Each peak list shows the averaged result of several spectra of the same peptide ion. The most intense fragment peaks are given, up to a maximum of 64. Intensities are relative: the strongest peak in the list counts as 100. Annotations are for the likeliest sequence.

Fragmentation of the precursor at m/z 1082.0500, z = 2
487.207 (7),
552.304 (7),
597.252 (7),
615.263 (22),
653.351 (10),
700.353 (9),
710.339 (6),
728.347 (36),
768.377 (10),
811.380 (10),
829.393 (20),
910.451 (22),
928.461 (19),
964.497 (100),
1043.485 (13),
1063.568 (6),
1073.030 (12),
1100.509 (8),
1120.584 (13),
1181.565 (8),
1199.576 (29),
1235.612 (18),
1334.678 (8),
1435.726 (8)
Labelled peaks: b6 at 487.21 | y4 at 552.30 | b8-H2O at 597.25 | b8 at 615.26 | y5 at 653.35 | a9 at 700.35 | b9-H2O at 710.34 | b9 at 728.35 | y6 at 768.38 | b10-H2O at 811.38 | b10 at 829.39 | b11-H2O at 910.45 | b11 at 928.46 | y8 at 964.50 | b12 at 1043.49 | y9 at 1063.57 | p-H2O++ at 1073.03 | b13 at 1100.51 | y10 at 1120.58 | b14-H2O at 1181.57 | b14 at 1199.58 | y11 at 1235.61 | y12 at 1334.68 | y13 at 1435.73
Leading candidate: AGGVDSGALTVDGVPVDTYLTR
Certainty: very strong, 99%
Close rivals: none close
Calculated monoisotopic mass: 2162.0855 Da

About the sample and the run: The sample is from Zea mays. Ion dissociation was performed by CID.